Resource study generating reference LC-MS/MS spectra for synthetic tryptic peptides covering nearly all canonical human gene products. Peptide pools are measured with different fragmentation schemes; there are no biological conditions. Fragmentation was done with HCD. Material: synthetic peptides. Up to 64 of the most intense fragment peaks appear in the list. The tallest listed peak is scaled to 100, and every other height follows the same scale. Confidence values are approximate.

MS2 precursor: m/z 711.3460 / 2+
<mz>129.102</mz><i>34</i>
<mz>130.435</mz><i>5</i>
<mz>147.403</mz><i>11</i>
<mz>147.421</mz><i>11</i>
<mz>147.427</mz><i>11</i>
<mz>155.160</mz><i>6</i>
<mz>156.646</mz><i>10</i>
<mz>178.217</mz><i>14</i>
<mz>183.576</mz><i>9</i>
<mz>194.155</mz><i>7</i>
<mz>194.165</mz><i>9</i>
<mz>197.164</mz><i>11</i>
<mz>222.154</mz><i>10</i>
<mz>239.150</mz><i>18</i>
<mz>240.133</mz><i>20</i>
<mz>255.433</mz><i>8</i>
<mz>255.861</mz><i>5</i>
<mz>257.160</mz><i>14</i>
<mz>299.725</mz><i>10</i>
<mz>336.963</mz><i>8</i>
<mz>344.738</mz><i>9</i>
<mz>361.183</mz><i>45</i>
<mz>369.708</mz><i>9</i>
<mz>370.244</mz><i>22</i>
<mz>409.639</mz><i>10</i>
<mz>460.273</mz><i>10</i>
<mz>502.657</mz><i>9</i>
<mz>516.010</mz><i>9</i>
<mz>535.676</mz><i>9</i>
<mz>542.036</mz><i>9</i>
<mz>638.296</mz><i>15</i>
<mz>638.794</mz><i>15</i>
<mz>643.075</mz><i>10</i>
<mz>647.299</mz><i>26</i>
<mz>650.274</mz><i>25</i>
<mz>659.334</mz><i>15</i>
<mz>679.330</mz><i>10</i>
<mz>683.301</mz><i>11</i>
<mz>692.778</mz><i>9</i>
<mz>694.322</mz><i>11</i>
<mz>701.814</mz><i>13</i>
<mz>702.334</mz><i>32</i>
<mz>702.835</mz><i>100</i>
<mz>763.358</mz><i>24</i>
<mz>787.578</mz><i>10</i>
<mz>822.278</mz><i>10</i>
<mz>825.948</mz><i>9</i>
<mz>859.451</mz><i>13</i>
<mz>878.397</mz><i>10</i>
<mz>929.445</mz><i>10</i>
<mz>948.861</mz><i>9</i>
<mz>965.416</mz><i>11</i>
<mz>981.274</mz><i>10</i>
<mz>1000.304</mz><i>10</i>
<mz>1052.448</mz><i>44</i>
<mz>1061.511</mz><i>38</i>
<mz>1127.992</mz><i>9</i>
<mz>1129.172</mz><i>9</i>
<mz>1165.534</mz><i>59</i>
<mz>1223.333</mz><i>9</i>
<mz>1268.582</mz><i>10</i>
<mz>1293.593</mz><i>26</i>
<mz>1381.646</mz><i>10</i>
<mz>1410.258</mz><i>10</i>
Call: KQLSSDISSDGER
Estimated probability: 0.99
Also possible: n/a
PTMs: none | Molecular formula: C56H96N18O25 | Theoretical neutral mass: 1420.6794 Da | Cleavages seen: 8 of 12 | Observed mass: 1420.677 Da
Ion assignments: y3 +GER 361.183, y6 +SSD 650.274, y7 +I 763.358, y9 +SD 965.416, y10 +S 1052.448, y11 +L 1165.534, y12 +Q 1293.593, y12(2+) 647.299, b2 +KQ 257.160, b3 +L 370.244, b6 +SSD 659.334, b8 +IS 859.451, b10 +SD 1061.511, y12-H2O(2+) 638.296, b2-H2O 239.150, b2-NH3 240.133, p-NH3(2+) 702.835, y12-H2O(2+) iso1 638.794